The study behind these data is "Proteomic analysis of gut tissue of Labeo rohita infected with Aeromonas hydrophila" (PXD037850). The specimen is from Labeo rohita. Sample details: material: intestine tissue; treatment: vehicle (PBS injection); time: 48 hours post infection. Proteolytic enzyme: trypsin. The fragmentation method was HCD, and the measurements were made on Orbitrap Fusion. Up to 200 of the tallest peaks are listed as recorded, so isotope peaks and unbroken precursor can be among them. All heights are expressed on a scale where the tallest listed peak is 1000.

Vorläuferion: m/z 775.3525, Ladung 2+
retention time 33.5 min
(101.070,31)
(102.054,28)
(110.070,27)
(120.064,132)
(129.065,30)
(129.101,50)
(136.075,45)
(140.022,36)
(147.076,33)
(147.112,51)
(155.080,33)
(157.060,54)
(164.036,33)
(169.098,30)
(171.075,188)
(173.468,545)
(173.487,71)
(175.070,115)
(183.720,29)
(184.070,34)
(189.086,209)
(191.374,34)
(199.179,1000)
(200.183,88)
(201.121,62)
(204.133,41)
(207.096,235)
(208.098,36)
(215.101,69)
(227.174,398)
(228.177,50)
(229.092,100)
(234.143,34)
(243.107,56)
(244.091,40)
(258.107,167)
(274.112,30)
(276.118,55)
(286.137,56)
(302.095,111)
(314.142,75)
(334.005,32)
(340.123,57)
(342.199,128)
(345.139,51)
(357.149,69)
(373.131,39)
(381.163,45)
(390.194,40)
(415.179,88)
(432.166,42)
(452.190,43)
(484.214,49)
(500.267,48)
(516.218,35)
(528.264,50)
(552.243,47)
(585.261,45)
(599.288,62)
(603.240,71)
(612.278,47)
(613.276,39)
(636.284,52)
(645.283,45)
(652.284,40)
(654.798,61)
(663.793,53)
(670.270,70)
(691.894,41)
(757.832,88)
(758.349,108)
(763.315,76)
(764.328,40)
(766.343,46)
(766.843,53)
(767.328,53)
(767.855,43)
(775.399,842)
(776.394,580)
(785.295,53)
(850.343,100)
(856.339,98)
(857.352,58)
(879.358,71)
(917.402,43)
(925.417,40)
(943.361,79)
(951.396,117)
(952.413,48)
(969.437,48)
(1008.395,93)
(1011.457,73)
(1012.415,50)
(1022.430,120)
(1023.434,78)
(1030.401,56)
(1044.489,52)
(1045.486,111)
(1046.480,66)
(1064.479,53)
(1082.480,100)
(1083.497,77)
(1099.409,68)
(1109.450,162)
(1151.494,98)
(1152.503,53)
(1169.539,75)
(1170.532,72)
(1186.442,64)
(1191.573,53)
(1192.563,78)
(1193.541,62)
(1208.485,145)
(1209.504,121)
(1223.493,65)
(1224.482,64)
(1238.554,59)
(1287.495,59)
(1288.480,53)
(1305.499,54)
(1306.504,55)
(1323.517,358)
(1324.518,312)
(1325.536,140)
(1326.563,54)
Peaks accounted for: y1 +T = 120.06, y2 +S = 207.10, y4 +SS = 381.16, y8 = 763.32, y9 +S = 850.34, y10 +T = 951.40, y11 +A = 1022.43, y13 +GE = 1208.49, y14 +D = 1323.52, b2 +LL = 227.17, b3 +D = 342.20, b5 +GE = 528.26, b6 +A = 599.29, b10 = 1011.46, b12 +AS = 1169.54, b12^2 = 585.26, y1-H2O = 102.05, y2-H2O = 189.09, y3-H2O = 276.12, y14-H2O = 1305.50, b11-H2O = 1064.48, b13-H2O = 1238.55, a2 = 199.18, a5 = 500.27, precursor-H2O^2 = 766.34, precursor-NH3^2 = 766.84, internal GEA = 258.11, internal LDG = 286.14, internal DGE = 302.10, internal DGEA = 373.13, internal LDGE = 415.18, imm(H) = 110.07, a2+i = 200.18, y2+i = 208.10, b2+i = 228.18, y11+i = 1023.43, y14-H2O+i = 1306.50, y14+i = 1324.52
Putative peptide: LLDGEATSHSASSSST (99%)
Modifications: none
Formula: C61H100N18O29
Mass error: +0.1 ppm
Matched intensity: 41%
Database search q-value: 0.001
Species: Labeo rohita
Observed mass: 1548.690 Da
Termini: one end was not made by the enzyme
Residues the ladder does not order: G4-E5, H9-S10, A11-S12